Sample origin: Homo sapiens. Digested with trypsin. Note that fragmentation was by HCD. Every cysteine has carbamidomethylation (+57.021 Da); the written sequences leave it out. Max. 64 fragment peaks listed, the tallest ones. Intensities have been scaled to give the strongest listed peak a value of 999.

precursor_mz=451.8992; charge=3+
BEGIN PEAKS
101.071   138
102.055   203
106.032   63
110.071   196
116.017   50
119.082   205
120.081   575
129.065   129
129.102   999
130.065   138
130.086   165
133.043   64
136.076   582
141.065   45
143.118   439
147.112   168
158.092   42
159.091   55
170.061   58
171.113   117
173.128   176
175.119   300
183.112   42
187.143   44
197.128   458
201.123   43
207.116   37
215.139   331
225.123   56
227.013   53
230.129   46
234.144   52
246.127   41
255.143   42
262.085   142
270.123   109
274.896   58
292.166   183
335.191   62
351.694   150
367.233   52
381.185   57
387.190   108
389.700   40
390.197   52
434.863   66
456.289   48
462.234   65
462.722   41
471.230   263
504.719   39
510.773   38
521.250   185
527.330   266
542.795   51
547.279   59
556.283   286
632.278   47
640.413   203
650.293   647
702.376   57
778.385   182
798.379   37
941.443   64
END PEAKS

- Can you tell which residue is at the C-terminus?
  It is arginine (R).

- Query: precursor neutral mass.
  1352.676 Da, found by subtracting 1.00728 from the m/z and multiplying the difference by 3.

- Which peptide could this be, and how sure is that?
  EIGIYKESCVR
ID confidence: 99%
Other possibilities: n/a

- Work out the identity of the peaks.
  175.12: y1, 521.25: y4, 650.29: y5, 778.39: y6, 389.70: y6 2+, 941.44: y7, 471.23: y7 2+, 556.28: y9 2+, 158.09: y1-NH3, 632.28: y5-H2O, 381.19: y6-NH3 2+, 462.72: y7-NH3 2+, 547.28: y9-H2O 2+, 225.12: b2-H2O, 102.06: a1, 215.14: a2, 133.04: imm C(cam), 136.08: imm Y